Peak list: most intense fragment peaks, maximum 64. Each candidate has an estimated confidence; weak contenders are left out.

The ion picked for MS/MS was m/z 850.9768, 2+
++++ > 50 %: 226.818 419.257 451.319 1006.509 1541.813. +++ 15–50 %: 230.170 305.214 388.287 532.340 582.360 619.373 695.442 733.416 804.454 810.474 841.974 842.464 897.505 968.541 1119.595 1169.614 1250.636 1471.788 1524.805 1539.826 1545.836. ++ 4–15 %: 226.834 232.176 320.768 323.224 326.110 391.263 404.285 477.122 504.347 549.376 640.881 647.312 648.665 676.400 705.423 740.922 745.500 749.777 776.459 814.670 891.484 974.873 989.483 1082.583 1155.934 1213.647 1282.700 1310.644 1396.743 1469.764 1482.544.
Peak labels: 451.319 (y1 +K[+304.2071]), 582.360 (y2 +M), 695.442 (y3 +L), 810.474 (y4 +D), 897.505 (y5 +S), 968.541 (y6 +A), 1082.583 (y7 +N), 1169.614 (y8 +S), 1282.700 (y9 +L), 419.257 (b1 +[+304.2071]-N), 532.340 (b2 +L), 619.373 (b3 +S), 733.416 (b4 +N), 804.454 (b5 +A), 891.484 (b6 +S), 1006.509 (b7 +D), 1119.595 (b8 +L), 1250.636 (b9 +M), 989.483 (b7-17), 391.263 (a1), 504.347 (a2), 705.423 (a4), 776.459 (a5), 841.974 (prec-18(2+)), 842.464 (prec-17(2+)), 305.214 (intact tag)
Top candidate: [+304.2071]-NLSNASDLMK[+304.2071] [0.99]
Modifications: a TMTpro tag on the N-terminus and a TMTpro tag on K10
Theoretical neutral mass: 1699.9424 Da
Precursor mass error: -2.0 ppm
Intensity explained: 58%
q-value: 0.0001
Protein match: Uncharacterized protein (Bd1160, Q6MNS7)
Protein's organism: Bdellovibrio bacteriovorus
Order taken from the database: none

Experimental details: The analysed material came from Bdellovibrio bacteriovorus HD100. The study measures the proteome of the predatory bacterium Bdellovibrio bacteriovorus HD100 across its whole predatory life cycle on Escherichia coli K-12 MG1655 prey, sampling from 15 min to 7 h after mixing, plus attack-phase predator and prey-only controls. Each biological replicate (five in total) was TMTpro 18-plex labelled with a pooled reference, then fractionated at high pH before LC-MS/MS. Cell pellets boiled in SDS/DTT, SP3 cleanup, trypsin digestion, TMTpro 18-plex labelling with pooled reference, high-pH reversed-phase prefractionation into 9 pools, nano-LC C18 DDA on Orbitrap with HCD. Sample details: strain: HD100 and K-12 MG1655; material: cell pellet; genotype: wild type; medium: Ca/HEPES buffer. Digestion: trypsin. MS used: Orbitrap Fusion Lumos.